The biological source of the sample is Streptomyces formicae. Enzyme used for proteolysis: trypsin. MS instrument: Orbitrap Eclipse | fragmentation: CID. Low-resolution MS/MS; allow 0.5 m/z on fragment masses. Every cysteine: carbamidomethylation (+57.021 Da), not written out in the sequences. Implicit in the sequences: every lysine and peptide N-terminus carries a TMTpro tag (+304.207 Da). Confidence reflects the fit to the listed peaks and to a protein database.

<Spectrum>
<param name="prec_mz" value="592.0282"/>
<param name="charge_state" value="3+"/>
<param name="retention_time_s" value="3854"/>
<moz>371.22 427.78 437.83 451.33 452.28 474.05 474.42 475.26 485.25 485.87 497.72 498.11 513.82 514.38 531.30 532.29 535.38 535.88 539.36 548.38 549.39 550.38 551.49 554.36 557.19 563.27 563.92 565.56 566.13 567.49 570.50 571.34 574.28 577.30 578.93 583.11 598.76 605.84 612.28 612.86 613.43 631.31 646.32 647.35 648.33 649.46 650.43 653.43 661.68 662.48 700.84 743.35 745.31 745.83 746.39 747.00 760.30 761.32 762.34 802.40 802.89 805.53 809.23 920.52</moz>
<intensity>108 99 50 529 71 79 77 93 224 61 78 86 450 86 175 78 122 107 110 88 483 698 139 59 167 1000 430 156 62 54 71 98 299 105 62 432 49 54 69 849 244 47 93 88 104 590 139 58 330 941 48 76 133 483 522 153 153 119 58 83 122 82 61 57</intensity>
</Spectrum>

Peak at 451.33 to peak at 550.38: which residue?
Observed difference: 99.05. Matching residue: valine (V). Residue mass: 99.07.

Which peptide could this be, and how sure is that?
VAHEIDGVVVK - 99%

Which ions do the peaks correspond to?
371.22 -> b4++; 427.78 -> b5++; 451.33 -> y1; 452.28 -> y1 13C; 475.26 -> b2; 485.25 -> b6++; 513.82 -> b7++; 550.38 -> y2; 551.49 -> y2 13C; 563.27 -> b8++; 612.28 -> b3; 612.86 -> b9++; 649.46 -> y3; 662.48 -> b10++; 805.53 -> y5; 920.52 -> y6

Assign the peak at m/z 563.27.
m/z 563.27 represents b8++, namely the first 8 residues (VAHEIDGV), charge 2+.